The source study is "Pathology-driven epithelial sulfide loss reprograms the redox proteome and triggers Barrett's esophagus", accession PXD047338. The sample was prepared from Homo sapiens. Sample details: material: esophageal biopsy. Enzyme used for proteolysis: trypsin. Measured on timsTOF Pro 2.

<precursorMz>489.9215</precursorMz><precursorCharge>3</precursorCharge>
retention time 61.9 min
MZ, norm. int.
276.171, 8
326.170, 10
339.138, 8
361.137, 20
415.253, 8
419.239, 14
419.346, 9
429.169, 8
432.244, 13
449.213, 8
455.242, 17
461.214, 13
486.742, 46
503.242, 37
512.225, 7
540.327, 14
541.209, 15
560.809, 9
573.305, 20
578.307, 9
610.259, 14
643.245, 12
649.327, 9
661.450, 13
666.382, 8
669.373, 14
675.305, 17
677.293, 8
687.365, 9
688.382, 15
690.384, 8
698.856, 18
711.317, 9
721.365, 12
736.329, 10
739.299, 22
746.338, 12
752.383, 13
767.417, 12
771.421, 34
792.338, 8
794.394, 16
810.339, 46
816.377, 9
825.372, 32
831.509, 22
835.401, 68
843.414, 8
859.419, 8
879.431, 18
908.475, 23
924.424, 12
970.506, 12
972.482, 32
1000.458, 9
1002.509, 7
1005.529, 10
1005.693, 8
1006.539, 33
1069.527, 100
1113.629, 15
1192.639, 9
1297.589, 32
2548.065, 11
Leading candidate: AVDIPHM[+15.9949]DIEALK (prob. 90%)
Modified residues: oxidation on M7; Precursor mass error: -0.8 ppm; Intensity explained: 26%; Bonds covered: 5 of 12; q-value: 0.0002; Protein: Large ribosomal subunit protein uL1 (RPL10A, P62906); Residues: 79-91; Taxon: Homo sapiens
Labelled peaks:
y(9)	1069.527
y(8)^2	486.742
y(7)-CH4SO	771.421
y(8)	972.482
y(8)-CH4SO	908.475
y(12)^2	698.856
y(6)	688.382
y(9)-CH4SO	1005.529
y(11)^2	649.327